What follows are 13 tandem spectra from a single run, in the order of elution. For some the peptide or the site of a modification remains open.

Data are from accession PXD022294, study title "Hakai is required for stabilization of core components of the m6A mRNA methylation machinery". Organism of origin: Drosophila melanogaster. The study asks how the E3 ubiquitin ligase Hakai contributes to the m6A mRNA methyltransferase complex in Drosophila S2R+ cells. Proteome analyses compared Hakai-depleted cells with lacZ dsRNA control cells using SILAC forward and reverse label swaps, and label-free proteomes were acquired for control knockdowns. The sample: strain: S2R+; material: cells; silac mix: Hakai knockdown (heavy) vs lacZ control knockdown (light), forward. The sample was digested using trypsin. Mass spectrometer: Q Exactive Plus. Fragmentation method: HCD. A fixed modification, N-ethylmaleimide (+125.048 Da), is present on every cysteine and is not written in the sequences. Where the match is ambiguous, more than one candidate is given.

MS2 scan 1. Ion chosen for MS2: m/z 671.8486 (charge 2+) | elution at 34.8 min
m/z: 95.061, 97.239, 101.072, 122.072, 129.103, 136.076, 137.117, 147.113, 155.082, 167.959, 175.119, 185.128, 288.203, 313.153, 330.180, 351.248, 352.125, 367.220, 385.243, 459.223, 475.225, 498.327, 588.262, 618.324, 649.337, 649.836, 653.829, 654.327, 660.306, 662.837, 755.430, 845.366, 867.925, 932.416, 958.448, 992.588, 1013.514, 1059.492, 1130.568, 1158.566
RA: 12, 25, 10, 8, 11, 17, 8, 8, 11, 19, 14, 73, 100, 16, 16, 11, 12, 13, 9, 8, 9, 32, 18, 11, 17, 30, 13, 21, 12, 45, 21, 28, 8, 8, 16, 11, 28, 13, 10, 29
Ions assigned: 185.128 y1 +R[+10.0083] | 385.243 y3 +TV | 498.327 y4 +I | 755.430 y6 +QE | 1013.514 y8 +EE | 330.180 b2 +YR[+10.0083] | 459.223 b3 +E | 588.262 b4 +E | 845.366 b6 +QE | 958.448 b7 +I | 1059.492 b8 +T | 1158.566 b9 +V | 313.153 b2-NH3 | 1130.568 a9 | 662.837 p-H2O²⁺ | 101.072 Imm-Q | 136.076 Imm-Y
Top candidate: YR[+10.0083]EEQEITVR[+10.0083]
Est. probability: 99%

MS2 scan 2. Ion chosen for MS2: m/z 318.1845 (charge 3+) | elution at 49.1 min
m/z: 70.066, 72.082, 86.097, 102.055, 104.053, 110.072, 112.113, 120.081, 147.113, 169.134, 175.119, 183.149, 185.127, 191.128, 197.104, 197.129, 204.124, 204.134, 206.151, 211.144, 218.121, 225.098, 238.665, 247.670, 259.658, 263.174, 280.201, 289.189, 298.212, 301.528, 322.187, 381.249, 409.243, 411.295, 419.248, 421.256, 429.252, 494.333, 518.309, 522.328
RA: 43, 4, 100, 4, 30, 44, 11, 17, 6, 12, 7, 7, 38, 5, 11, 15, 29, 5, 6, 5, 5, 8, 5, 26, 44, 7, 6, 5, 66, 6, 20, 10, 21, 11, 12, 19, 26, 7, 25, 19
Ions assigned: 175.119 y1 +R | 322.187 y2 +F | 421.256 y3 +V | 518.309 y4 +P | 259.658 y4²⁺ | 211.144 b2 +[+26.0157]-LA | 218.121 b4²⁺ +SH | 112.113 a1 | 183.149 a2 | 169.134 internal PV-CO | 197.104 internal SH-CO | 197.129 internal PV | 225.098 internal SH | 70.066 Imm-P | 72.082 Imm-V | 86.097 Imm-L/I | 110.072 Imm-H | 120.081 Imm-F
Top candidate: [+26.0157]-LASHPVFR
Est. probability: 80%

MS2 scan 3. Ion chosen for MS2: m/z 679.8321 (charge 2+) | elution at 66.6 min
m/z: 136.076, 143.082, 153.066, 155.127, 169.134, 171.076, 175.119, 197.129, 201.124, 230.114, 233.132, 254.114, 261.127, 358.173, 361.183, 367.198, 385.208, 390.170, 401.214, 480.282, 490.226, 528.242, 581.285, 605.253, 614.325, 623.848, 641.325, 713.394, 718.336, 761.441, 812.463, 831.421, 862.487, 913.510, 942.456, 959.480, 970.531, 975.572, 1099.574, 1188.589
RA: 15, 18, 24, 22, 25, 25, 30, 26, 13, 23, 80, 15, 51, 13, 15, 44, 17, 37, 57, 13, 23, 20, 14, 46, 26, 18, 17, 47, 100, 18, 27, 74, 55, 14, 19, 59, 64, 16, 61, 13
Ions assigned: 175.119 y1 +R | 361.183 y3 +AD | 490.226 y4 +E | 605.253 y5 +D | 718.336 y6 +L | 831.421 y7 +I | 959.480 y8 +Q | 1188.589 y10 +TQ | 171.076 b2 +[+42.0106]-GA | 528.242 b5 +TQQ | 641.325 b6 +I | 942.456 y8-NH3 | 153.066 b2-H2O | 254.114 b3-H2O | 143.082 a2 | 358.173 internal TQQ
Top candidate: [+42.0106]-GATQQILDEADR
Est. probability: 70%

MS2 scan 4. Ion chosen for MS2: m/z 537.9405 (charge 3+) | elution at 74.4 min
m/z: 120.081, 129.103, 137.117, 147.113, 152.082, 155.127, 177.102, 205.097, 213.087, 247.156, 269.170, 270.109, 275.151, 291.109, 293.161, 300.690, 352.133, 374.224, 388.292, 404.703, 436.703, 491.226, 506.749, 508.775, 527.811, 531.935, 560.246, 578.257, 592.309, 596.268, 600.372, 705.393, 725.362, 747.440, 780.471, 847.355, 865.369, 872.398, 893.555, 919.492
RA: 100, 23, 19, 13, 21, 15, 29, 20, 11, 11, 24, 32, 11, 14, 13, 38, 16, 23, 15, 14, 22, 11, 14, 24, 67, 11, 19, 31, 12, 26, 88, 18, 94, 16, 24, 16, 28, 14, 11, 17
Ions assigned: 147.113 y1 +K | 388.292 y3 +IK | 600.372 y5 +PD | 300.690 y5²⁺ | 747.440 y6 +F | 374.224 y6²⁺ | 919.492 y8 +GD | 508.775 y9²⁺ +P | 596.268 b5 | 865.369 b8 +PGD | 129.103 y1-H2O | 291.109 b2-H2O | 491.226 b4-H2O | 578.257 b5-H2O | 847.355 b8-H2O | 531.935 p-H2O³⁺ | 213.087 internal PD | 270.109 internal PGD | 120.081 Imm-F
Top candidate: [+42.0106]-EHSISPGDFPDIKK
Est. probability: 30%

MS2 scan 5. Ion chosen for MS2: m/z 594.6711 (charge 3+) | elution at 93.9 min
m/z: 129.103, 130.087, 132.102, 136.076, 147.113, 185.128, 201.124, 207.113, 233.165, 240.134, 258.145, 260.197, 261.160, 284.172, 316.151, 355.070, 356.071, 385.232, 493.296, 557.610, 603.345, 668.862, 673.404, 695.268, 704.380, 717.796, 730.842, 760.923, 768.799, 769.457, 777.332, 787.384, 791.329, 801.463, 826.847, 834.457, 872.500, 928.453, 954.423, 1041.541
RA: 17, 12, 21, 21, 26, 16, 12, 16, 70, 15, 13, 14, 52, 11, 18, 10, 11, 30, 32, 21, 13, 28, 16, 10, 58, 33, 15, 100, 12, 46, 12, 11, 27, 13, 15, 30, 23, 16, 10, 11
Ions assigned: 147.113 y1 +K | 284.172 y2 +H | 603.345 y11²⁺ | 668.862 y12²⁺ +M | 704.380 y13²⁺ +A | 760.923 y14²⁺ +L | 834.457 y15²⁺ +F | 261.160 b2 +IF | 129.103 y1-H2O | 130.087 y1-NH3 | 233.165 a2 | 185.128 internal LA
Top candidate: IFLAMGRPADIAQLHK as its M+1 isotope
Est. probability: 90%

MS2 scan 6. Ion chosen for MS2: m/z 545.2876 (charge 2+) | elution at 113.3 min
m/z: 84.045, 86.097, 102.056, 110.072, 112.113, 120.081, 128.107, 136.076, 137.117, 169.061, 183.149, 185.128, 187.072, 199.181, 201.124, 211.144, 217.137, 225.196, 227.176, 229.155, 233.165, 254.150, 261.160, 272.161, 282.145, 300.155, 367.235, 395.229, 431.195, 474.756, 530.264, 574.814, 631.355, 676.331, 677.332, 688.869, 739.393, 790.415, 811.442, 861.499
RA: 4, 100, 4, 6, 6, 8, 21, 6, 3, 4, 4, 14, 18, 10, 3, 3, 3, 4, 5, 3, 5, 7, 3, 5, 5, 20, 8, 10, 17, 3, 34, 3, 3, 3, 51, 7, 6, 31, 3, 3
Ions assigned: 185.128 y1 +R[+10.0083] | 431.195 y3 +MD | 530.264 y4 +V | 677.332 y5 +F | 187.072 b2 +EG | 300.155 b3 +I | 790.415 b7 | 169.061 b2-H2O | 282.145 b3-H2O | 395.229 b4-H2O | 102.056 a1 | 272.161 a3 | 199.181 internal IL-CO | 227.176 internal IL | 233.165 internal LF-CO | 261.160 internal LF | 84.045 Imm-E-H2O | 86.097 Imm-L/I | 120.081 Imm-F
Top candidate: EGILFVMDR[+10.0083]
Est. probability: 99%

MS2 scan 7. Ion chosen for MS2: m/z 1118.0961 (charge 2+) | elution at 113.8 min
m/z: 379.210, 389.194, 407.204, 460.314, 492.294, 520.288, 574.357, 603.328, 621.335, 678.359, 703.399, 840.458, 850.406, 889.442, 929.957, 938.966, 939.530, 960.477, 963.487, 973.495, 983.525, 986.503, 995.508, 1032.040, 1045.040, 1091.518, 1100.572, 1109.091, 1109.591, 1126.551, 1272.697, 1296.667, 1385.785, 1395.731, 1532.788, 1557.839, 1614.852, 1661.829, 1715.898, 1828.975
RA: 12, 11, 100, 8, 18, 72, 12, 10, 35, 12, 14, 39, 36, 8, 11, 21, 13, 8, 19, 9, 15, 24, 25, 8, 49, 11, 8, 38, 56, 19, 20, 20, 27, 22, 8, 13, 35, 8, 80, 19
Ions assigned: 460.314 y4 | 574.357 y5 +N | 703.399 y6 +E | 840.458 y7 +H | 939.530 y8 +V | 1272.697 y11 +YGL | 1385.785 y12 +L | 1557.839 y14 +GD | 1614.852 y15 +G | 1715.898 y16 +T | 1828.975 y17 +I | 983.525 y18²⁺ +H | 407.204 b4 | 520.288 b5 +I | 621.335 b6 +T | 678.359 b7 +G | 850.406 b9 +GD | 963.487 b10 +L | 1126.551 b11 +Y | 1296.667 b13 +GL | 1395.731 b14 +V | 1532.788 b15 +H | 1661.829 b16 +E | 938.966 b18²⁺ +NT | 995.508 b19²⁺ +L | 1045.040 b20²⁺ +V | 389.194 b4-H2O | 603.328 b6-H2O | 929.957 b18-H2O²⁺ | 986.503 b19-H2O²⁺ | 379.210 a4 | 492.294 a5 | 1109.091 p-H2O²⁺ | 1109.591 p-H2O²⁺ 13C
Top candidate: [+26.0157]-VGSHITGGDLYGLVHENTLVK
Est. probability: 75%

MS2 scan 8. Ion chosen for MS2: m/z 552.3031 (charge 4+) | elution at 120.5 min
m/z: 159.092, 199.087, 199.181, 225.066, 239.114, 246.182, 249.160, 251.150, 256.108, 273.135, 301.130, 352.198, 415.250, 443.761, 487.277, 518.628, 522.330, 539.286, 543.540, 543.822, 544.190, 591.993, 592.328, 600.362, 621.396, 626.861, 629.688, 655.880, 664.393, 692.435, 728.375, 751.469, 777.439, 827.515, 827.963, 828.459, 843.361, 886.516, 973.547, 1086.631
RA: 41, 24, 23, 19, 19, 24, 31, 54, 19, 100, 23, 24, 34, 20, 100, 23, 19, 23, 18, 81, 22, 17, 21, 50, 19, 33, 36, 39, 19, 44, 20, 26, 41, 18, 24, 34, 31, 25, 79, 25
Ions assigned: 246.182 y2 +VK | 522.330 y4 +YL | 621.396 y5 +V | 692.435 y6 +A | 415.250 y7²⁺ +H | 886.516 y8 +G | 443.761 y8²⁺ | 973.547 y9 +S | 487.277 y9²⁺ | 1086.631 y10 +I | 543.822 y10²⁺ | 600.362 y11²⁺ +L | 664.393 y12²⁺ +Q | 777.439 y14²⁺ +PE | 518.628 y14³⁺ | 827.963 y15²⁺ +T | 301.130 b2 +NW | 655.880 y12-NH3²⁺ | 273.135 a2 | 239.114 internal HT | 251.150 internal LH | 352.198 internal LHT | 159.092 Imm-W | 828.459 y15²⁺ 13C
Top candidate: NWLHTPEQLISGHAVYLVK as its M+1 isotope
Est. probability: 99%

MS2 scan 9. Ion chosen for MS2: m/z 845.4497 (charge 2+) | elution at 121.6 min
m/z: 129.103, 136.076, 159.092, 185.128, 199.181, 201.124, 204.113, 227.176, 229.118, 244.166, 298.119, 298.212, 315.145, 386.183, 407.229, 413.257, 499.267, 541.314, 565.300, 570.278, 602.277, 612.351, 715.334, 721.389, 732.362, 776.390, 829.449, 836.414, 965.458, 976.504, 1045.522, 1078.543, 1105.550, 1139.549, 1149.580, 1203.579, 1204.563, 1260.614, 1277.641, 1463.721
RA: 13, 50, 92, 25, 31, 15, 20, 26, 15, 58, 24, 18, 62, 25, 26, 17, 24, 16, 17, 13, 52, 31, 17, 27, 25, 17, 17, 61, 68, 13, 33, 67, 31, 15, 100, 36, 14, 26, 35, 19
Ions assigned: 244.166 y2 +PK | 407.229 y3 +Y | 565.300 y5 +SA | 721.389 y7 +GV | 836.414 y8 +N[+0.9840] | 965.458 y9 +E | 1078.543 y10 +L | 1149.580 y11 +A | 1277.641 y12 +Q | 1463.721 y13 +W | 732.362 y13²⁺ | 227.176 b2 +IL | 413.257 b3 +W | 541.314 b4 +Q | 612.351 b5 +A | 129.103 y1-H2O | 1260.614 y12-NH3 | 199.181 a2 | 185.128 internal AL | 315.145 internal WQ | 386.183 internal WQA | 499.267 internal LWQA | 136.076 Imm-Y | 159.092 Imm-W
Top candidate: ILWQALEN[+0.9840]GVSAYPK
Est. probability: 99%

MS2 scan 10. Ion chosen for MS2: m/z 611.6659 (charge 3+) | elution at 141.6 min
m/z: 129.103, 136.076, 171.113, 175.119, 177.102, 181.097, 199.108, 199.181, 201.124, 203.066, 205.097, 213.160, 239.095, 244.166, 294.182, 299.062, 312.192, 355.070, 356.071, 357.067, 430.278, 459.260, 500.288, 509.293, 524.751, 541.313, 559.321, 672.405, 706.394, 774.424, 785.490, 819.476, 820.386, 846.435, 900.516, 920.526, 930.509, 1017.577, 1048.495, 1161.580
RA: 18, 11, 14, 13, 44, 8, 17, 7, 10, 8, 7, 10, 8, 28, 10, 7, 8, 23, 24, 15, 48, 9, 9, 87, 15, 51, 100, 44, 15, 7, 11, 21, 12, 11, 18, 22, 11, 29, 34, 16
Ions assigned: 175.119 y1 +R | 430.278 y4 +GVV | 559.321 y5 +E | 672.405 y6 +I | 785.490 y7 +L | 900.516 y8 +D | 203.066 b2 +SD | 820.386 b7 | 1048.495 b9 +LD | 524.751 b9²⁺ | 1161.580 b10 +L | 541.313 y5-H2O | 171.113 internal GL
Top candidate: SDLKW[+31.9898]TGLDLIEGVVR
Est. probability: 85%

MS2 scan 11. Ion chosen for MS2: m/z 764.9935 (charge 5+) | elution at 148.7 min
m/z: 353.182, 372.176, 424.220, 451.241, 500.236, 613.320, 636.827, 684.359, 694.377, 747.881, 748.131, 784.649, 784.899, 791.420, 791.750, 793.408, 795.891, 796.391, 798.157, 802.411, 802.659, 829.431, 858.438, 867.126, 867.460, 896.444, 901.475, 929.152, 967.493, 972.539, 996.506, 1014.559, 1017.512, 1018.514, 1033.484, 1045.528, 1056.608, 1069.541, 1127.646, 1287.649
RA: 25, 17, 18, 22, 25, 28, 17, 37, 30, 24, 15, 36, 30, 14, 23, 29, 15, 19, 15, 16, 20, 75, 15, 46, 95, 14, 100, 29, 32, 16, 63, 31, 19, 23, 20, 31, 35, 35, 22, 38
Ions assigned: 901.475 y8 | 451.241 y8²⁺ | 1014.559 y9 +L | 1127.646 y10 +L | 791.420 y21³⁺ | 829.431 y22³⁺ +N | 867.126 y23³⁺ +I | 929.152 y24³⁺ +W | 967.493 y25³⁺ +D | 996.506 y26³⁺ +S | 1045.528 y27³⁺ +F | 372.176 b3 +LEE | 500.236 b4 +Q | 613.320 b5 +L | 684.359 b6 +A | 1033.484 b9 +FSD | 791.750 y21³⁺ 13C | 867.460 y23³⁺ 13C
Top candidate: LEEQLAFSDWINSNLGHDKDLQHLLPIDSEGKR as its M+3 isotope
Est. probability: 85%

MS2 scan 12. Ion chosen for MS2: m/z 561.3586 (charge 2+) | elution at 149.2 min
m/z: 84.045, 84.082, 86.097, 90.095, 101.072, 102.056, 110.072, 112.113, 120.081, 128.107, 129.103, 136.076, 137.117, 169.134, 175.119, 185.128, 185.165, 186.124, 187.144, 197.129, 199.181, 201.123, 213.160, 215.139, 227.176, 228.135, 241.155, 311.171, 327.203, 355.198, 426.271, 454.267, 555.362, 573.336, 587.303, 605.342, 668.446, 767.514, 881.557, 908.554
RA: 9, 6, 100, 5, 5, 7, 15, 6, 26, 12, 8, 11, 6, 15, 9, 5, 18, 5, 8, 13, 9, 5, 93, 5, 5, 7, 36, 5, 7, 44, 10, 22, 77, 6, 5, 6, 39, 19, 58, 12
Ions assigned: 175.119 y1 +R | 555.362 y5 | 668.446 y6 +L | 767.514 y7 +V | 881.557 y8 +N | 241.155 b2 +[+26.0157]-TL | 355.198 b3 +N | 454.267 b4 +V | 213.160 a2 | 327.203 a3 | 426.271 a4 | 199.181 internal LI-CO | 227.176 internal LI | 228.135 internal LN | 86.097 Imm-L/I
Top candidate: [+26.0157]-TLNVLPGLIR
Est. probability: 70%

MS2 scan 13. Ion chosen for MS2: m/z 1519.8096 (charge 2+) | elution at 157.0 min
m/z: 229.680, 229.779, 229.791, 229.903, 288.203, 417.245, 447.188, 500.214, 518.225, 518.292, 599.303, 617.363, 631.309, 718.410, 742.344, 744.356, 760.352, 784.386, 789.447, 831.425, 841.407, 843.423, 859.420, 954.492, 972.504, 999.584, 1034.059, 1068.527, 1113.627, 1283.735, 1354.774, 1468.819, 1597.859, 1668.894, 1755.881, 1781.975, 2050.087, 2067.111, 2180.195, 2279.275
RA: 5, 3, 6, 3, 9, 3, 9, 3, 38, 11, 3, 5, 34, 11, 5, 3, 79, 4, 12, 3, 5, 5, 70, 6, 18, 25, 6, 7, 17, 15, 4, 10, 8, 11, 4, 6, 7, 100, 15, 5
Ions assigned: 288.203 y2 +LR | 417.245 y3 +E | 518.292 y4 +T | 617.363 y5 +V | 718.410 y6 +T | 789.447 y7 +A | 999.584 y9 +PI | 1113.627 y10 +N | 1283.735 y12 +GL | 1354.774 y13 +A | 1468.819 y14 +N | 1597.859 y15 +E | 1668.894 y16 +A | 1781.975 y17 +L | 2067.111 y20 +PST | 1034.059 y20²⁺ | 2180.195 y21 +I | 2279.275 y22 +V | 447.188 b4 | 518.225 b5 +A | 631.309 b6 +L | 760.352 b7 +E | 859.420 b8 +V | 972.504 b9 +I | 1755.881 b17 | 2050.087 y20-NH3 | 500.214 b5-H2O | 742.344 b7-H2O | 841.407 b8-H2O | 954.492 b9-H2O | 831.425 a8 | 599.303 internal PSTLAE
Top candidate: [+42.0106]-AFADALEVIPSTLAENAGLNPIATVTELR
Est. probability: 85%